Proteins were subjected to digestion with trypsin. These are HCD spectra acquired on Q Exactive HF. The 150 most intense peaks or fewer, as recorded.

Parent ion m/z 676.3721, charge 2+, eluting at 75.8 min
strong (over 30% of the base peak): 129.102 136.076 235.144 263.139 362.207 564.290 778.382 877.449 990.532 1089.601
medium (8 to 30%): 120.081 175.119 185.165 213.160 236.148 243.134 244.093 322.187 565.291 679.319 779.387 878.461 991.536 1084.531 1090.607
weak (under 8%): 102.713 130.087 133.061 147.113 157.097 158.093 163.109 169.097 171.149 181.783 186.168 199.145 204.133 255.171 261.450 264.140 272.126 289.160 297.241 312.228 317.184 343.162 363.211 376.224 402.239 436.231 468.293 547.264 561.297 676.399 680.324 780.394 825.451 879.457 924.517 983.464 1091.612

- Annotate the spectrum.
  235.144 a2
263.139 b2
136.076 imm. Y
877.449 y8
778.382 y7
564.290 y5
990.532 y9
1089.601 y10
362.207 b3
213.160 int VL
991.536 y9 isotope
679.319 y6
779.387 y7 isotope
1090.607 y10 isotope
120.081 imm. F
185.165 int VL-28
244.093 int DQ
236.148 a2 isotope
565.291 y5 isotope
175.119 y1
158.093 y1-17
312.228 int VVL
680.324 y6 isotope
547.264 y5-17
264.140 b2 isotope
171.149 int VV-28
436.231 y4
199.145 int VV
1091.612 y10 2nd isotope
363.211 b3 isotope
289.160 y3
343.162 int VDQ
186.168 int VL-28 isotope
780.394 y7 2nd isotope

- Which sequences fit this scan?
  YVVLVVDQFGGR
Estimated confidence: confident

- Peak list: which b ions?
  b2 and b3.

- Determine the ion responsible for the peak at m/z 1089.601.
  m/z 1089.601 is identified as y10, representing the last 10 residues (VLVVDQFGGR), charge 1+.

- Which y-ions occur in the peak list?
  y1, y3, y4, y5, y6, y7, y8, y9 and y10.

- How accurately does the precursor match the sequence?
  The m/z calculates to 676.3721, so the error is 0.0 ppm.